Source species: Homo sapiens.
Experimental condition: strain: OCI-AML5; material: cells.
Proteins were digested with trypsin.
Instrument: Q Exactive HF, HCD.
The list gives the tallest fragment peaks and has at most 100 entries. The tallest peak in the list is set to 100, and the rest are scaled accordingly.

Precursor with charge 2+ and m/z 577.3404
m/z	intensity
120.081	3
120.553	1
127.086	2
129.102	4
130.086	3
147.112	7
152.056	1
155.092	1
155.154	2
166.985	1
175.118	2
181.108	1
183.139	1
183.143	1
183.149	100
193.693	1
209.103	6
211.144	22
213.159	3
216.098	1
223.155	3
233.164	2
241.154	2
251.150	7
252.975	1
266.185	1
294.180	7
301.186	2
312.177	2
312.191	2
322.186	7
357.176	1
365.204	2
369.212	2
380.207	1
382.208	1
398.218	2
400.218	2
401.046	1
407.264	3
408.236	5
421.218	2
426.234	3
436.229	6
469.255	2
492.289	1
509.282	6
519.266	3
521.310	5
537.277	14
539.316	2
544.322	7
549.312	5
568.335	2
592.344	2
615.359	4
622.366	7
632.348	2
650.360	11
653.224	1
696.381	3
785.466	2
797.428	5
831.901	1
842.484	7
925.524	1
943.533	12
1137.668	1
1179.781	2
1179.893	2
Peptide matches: {"(+26.02)-ALTGGIAHLFK": "probable, 85%"}
Bond coverage: 9 of 10
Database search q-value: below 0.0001
Neutral mass: 1152.666 Da
Annotated peaks: 147.112 is y1 | 294.180 is y2 | 407.264 is y3 | 544.322 is y4 | 615.359 is y5 | 785.466 is y7 | 842.484 is y8 | 943.533 is y9 | 211.144 is b2 | 312.191 is b3 | 369.212 is b4 | 426.234 is b5 | 539.316 is b6 | 129.102 is y1-H2O | 130.086 is y1-NH3 | 925.524 is y9-H2O | 521.310 is b6-H2O | 592.344 is b7-H2O | 365.204 is b8-H2O++ | 183.149 is a2 | 568.335 is parent-H2O++ | 181.108 is int. AH-CO | 209.103 is int. AH | 216.098 is int. TGG | 223.155 is int. HL-CO | 251.150 is int. HL | 322.186 is int. IAH | 398.218 is int. HLF | 469.255 is int. AHLF | 120.081 is immonium F